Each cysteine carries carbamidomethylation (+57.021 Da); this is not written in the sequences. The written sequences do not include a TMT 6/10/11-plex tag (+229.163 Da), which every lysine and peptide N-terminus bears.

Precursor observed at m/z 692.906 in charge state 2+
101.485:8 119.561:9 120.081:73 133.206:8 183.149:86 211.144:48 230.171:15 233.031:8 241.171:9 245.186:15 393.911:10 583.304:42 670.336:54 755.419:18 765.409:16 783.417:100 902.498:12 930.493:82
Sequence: HTDSLFPILL
Confidence in the match: very high, 99%
Not ruled out: none found
Monoisotopic mass: 1383.7965 Da; Bonds covered: 5 of 9; Measured neutral mass: 1383.797 Da; Specificity: one end was not made by the enzyme
Labelled peaks:
783.417 → b5
183.149 → internal PI-CO
930.493 → b6
120.081 → immonium F
670.336 → b4
211.144 → internal PI
583.304 → b3
765.409 → b5-H2O
230.171 → whole tag
245.186 → y2
902.498 → a6

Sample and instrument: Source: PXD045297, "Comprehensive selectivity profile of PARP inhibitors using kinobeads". The sample analysed here came from Homo sapiens. Recorded for this sample: material: lysate mix of HEK293, K-562, HepG2 cells and placenta; method: kinobeads pull-down, TMT labelled. Proteins were digested with trypsin.